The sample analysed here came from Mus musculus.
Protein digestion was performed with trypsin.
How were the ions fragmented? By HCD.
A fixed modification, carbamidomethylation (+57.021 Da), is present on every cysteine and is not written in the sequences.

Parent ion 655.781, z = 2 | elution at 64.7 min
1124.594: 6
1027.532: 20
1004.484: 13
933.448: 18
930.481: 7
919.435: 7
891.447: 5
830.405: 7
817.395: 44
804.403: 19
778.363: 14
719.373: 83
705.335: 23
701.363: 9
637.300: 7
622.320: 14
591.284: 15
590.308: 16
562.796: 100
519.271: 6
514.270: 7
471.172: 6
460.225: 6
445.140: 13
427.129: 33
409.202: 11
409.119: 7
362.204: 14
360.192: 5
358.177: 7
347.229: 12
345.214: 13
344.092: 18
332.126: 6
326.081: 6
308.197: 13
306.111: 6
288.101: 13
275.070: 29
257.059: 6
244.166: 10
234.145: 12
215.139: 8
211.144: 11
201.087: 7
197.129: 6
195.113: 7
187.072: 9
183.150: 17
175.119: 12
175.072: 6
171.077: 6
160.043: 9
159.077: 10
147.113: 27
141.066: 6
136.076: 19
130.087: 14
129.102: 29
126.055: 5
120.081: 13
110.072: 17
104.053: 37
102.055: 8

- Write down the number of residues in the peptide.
  11 residues long.

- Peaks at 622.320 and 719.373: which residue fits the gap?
  The gap is 97.053, which matches proline (P), residue mass 97.053.

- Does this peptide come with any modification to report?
  Yes, the peptide is modified: formylation on the N-terminus.

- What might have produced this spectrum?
  (+27.99)-MDSTEPPYSQK (strong, 85%)

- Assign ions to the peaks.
  y1+ = 147.113, y3+ = 362.204, y5+ = 622.320, y6+ = 719.373, y6++ = 360.192, b1+ = 160.043, b2+ = 275.070, y1-H2O+ = 129.102, y1-NH3+ = 130.087, y6-H2O+ = 701.363, y7-H2O+ = 830.405, b2-H2O+ = 257.059, b3-H2O+ = 344.092, b4-H2O+ = 445.140, internal PPY = 358.177, immonium E = 102.055, immonium M = 104.053, immonium Y = 136.076